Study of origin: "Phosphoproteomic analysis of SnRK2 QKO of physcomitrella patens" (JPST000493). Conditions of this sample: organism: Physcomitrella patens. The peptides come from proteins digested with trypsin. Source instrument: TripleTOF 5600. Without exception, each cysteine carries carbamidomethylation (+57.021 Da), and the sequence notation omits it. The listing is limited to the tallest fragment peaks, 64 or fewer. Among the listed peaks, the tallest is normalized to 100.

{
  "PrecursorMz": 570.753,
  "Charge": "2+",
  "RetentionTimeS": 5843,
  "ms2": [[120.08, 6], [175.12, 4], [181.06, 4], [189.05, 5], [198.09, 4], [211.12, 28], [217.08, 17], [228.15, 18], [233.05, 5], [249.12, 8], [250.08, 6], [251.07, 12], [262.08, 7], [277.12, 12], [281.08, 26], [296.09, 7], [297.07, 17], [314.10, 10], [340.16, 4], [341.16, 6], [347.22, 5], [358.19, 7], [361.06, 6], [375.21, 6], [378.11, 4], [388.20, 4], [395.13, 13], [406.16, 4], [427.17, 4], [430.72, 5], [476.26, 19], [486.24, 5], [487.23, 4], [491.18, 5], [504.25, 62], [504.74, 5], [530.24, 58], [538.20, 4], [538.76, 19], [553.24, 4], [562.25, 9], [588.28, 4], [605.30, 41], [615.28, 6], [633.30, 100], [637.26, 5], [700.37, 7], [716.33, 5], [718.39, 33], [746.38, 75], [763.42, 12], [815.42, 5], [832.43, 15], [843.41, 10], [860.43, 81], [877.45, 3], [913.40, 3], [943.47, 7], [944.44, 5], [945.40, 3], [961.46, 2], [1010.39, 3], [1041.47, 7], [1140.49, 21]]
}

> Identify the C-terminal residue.
That is aspartate (D).

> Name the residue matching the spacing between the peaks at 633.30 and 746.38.
The distance between the peaks is 113.08, which fits the residue mass of leucine or isoleucine (L/I), 113.08.

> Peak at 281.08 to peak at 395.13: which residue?
Gap of 114.05 observed, consistent with residue mass 114.04 for asparagine (N).

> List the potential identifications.
ARFEELNM[Oxidation]D, high, 99%

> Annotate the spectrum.
211.12 b(2)-NH3, 217.08 y(2)-CH4SO, 228.15 b(2), 281.08 y(2), 347.22 a(3), 358.19 b(3)-NH3, 375.21 b(3), 395.13 y(3), 406.16 FEE internal, 430.72 b(7)²⁺, 486.24 b(4)-H2O, 487.23 b(4)-NH3, 491.18 y(4)-NH3, 538.76 p-CH4SO²⁺, 562.25 p-NH3²⁺, 605.30 a(5), 615.28 b(5)-H2O, 633.30 b(5), 637.26 y(5), 718.39 a(6), 746.38 b(6), 832.43 a(7), 843.41 b(7)-NH3, 860.43 b(7), 943.47 b(8)-CH4SO

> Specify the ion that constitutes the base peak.
The peak at m/z 633.30 belongs to b(5), i.e. the first 5 residues (ARFEE), charge 1+.